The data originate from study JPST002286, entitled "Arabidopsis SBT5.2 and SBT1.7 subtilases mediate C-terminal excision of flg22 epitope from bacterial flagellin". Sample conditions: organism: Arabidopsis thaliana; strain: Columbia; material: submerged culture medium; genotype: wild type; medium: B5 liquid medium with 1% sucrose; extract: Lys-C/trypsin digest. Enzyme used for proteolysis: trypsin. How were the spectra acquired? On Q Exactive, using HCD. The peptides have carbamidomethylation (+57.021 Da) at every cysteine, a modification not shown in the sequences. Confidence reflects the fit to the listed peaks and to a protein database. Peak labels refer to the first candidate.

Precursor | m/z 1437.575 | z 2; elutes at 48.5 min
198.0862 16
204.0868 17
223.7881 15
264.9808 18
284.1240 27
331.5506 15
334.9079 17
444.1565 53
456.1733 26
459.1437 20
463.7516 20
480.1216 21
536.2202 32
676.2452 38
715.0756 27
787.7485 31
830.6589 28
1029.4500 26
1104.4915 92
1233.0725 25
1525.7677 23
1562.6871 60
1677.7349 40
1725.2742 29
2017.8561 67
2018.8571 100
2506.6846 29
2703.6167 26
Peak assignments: [(1029.45, "y8"), (1562.69, "y13"), (1677.73, "y14 +D"), (2017.86, "y17 +PQD"), (444.16, "b4"), (676.25, "b6-H2O"), (284.12, "internal PDA"), (456.17, "internal PQDD"), (2018.86, "y17 isotope")]
Plausible peptides: {"CPDAYSYPQDDPTSTFTCTNTNYR": "60%"}
Precursor neutral mass: 2873.135 Da